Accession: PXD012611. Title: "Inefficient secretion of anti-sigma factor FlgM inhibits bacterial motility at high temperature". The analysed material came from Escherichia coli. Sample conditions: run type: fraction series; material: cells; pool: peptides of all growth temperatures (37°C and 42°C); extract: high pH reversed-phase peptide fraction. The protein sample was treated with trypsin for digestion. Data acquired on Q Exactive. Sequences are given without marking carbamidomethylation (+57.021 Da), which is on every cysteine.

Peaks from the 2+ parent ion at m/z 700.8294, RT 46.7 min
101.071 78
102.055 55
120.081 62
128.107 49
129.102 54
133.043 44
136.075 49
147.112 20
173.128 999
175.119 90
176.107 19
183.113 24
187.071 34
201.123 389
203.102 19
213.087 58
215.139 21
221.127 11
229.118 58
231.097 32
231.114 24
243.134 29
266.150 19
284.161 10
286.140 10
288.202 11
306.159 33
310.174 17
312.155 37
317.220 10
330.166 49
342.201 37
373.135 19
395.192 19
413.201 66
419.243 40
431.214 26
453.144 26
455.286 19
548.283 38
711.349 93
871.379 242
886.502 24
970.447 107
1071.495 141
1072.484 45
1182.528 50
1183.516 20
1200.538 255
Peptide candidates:
1. TVETVCYEIMR - 0.99
Molecular formula: C59H97N15O20S2
Theoretical neutral mass: 1399.6476 Da
Precursor error: -2.4 ppm
Bond coverage: 9 of 10
Source protein: Ribonuclease G (rng, P0A9J2)
Location: 416-426
Species: Escherichia coli
Precursor neutral mass: 1399.644 Da
Order not fixed by the main ion series: T1-V2
Annotation:
102.055	imm(E)
133.043	imm(C(cam))
136.075	imm(Y)
173.128	a2
175.119	y1
183.113	b2-H2O
201.123	b2
203.102	internal ET-CO
213.087	internal ET-H2O
215.139	internal EI-CO
229.118	internal VE
231.097	internal ET
243.134	internal EI
306.159	y2
312.155	b3-H2O
330.166	b3
413.201	b4-H2O
419.243	y3
431.214	b4
453.144	internal CYE
548.283	y4
711.349	y5
871.379	y6
970.447	y7
1071.495	y8
1182.528	y9-H2O
1183.516	y9-NH3
1200.538	y9